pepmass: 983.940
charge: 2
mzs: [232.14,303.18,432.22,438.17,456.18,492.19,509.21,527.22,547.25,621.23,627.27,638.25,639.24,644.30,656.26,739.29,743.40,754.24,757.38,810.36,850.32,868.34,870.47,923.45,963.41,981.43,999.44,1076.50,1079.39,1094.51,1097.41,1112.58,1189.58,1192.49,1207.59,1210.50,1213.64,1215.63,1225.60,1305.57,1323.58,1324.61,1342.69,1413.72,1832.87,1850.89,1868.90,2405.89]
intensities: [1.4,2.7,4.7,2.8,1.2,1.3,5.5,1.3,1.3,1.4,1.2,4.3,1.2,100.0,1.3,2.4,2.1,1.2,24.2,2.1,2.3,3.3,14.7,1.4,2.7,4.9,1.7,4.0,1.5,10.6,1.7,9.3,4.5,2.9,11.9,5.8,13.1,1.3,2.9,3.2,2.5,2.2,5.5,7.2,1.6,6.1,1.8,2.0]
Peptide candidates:
  GGGSS[+79.9663]QAETELLIPDEAGR (55%)
  GGGS[+79.9663]SQAETELLIPDEAGR (40%)
The site of the modification is ambiguous.
Protein match: Ubiquitin carboxyl-terminal hydrolase 20 (USP20, Q9Y2K6) | Taxon: Homo sapiens | Precursor neutral mass: 1965.865 Da
Labelled peaks (top candidate):
232.14 → y2
303.18 → y3
432.22 → y4
547.25 → y5
644.30 → y6
757.38 → y7
870.47 → y8
1213.64 → y11
1342.69 → y12
1413.72 → y13
754.24 → b8
1097.41 → b11
1210.50 → b12
1323.58 → b13
627.27 → y6-NH3
456.18 → b6-H3PO4
527.22 → b7-H3PO4
656.26 → b8-H3PO4
999.44 → b11-H3PO4
1079.39 → b11-H2O
1192.49 → b12-H2O
1225.60 → b13-H3PO4
1305.57 → b13-H2O

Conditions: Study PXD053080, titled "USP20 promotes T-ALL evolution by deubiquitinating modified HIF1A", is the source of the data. Sampled organism(s): Homo sapiens. The sample: material: cell lysate immunoprecipitate; genotype: USP20-Flag overexpression; treatment: anti-Flag (USP20-Flag) pull-down. Proteolytic enzyme: trypsin. Data acquired on Orbitrap Exploris 480. Peaks come from MaxQuant's processed lists, in which most multiply charged fragments are given as 1+.